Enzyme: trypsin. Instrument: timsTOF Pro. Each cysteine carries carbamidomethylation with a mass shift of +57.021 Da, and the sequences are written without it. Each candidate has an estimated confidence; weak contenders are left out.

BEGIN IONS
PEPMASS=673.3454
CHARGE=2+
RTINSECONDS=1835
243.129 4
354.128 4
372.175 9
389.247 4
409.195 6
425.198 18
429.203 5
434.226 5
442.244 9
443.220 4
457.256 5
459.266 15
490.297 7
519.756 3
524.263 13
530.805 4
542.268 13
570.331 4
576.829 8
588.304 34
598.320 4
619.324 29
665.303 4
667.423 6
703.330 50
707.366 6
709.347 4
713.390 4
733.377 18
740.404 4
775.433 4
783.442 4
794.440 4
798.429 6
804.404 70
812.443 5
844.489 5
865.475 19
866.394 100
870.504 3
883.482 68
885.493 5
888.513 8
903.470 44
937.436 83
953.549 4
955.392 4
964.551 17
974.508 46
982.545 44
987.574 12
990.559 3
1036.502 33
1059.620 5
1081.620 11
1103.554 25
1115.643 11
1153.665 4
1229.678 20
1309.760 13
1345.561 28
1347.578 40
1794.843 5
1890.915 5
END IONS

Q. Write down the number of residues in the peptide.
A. 12 residues in total.

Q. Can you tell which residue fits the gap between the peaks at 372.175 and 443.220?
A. A gap of 71.045 fits alanine (A), residue mass 71.037.

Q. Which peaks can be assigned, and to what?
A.
409.195	y3
619.324	y5
733.377	y6
804.404	y7
903.470	y8
974.508	y9
1103.554	y10
372.175	b3
443.220	b4
425.198	b4-H2O
524.263	b5-H2O
709.347	b7-H2O

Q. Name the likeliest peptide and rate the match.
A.
1) ELEAVANPIMMK | near certain

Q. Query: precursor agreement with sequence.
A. Compared with the calculated m/z (673.3463), the error amounts to -1.4 ppm.

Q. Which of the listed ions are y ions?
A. y3, y5, y6, y7, y8, y9 and y10.

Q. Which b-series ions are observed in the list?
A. b3 and b4.

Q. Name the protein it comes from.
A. Heat shock protein 70 (PDIGIT_LOCUS3499, A0A9W4XRU6), residues 597 to 608.